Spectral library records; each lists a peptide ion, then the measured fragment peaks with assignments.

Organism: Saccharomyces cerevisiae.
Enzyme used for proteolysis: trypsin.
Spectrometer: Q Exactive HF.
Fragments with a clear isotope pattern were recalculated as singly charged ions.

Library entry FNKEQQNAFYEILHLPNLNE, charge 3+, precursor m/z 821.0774
185.056: 251
203.066: 311
212.103: 569 (internal PN)
215.077: 224
223.155: 201 (internal LH-CO)
226.083: 196
228.050: 527
228.134: 244 (internal NL)
242.150: 162
245.075: 781 (y2-NH3)
251.150: 572 (internal LH)
262.101: 999 (y2)
283.145: 231
293.113: 294 (internal YE)
325.187: 465 (internal LPN)
329.183: 218
334.151: 200
345.119: 168
347.192: 165
362.146: 750
364.234: 637 (internal ILH)
390.215: 166 (b3)
439.231: 266 (internal PNLN)
440.223: 274
472.213: 157 (y4-NH3)
475.224: 188
477.319: 236 (internal ILHL)
493.277: 213 (internal EILH)
519.258: 371 (b4)
569.256: 434 (y5-NH3)
586.283: 620 (y5)
606.360: 449
647.313: 283 (b5)
656.339: 323
699.360: 247 (y6)
769.424: 766
775.379: 261 (b6)
803.417: 324
836.428: 213 (y7)
916.495: 687
932.481: 180 (y8-NH3)
943.427: 361 (b8-NH3)
949.512: 159 (y8)
960.453: 912 (b8)
980.513: 174
1044.017: 228 (b17(2+))
1045.558: 377 (y9-NH3)
1079.525: 174 (a9)
1090.493: 330 (b9-NH3)
1107.526: 383 (b9)
1191.635: 196 (y10)
1208.638: 274
1337.673: 269 (y11-NH3)
1354.710: 165 (y11)
1355.703: 198 (y11 isotope)
1399.620: 509 (b11)
1485.739: 168
1608.769: 167 (b13-NH3)
1625.788: 582 (b13)
1762.855: 705 (b14)
1875.939: 590 (b15)
2087.042: 513 (b17)
2200.102: 157 (b18)
2314.141: 202 (b19)
Assignment confidence: almost certain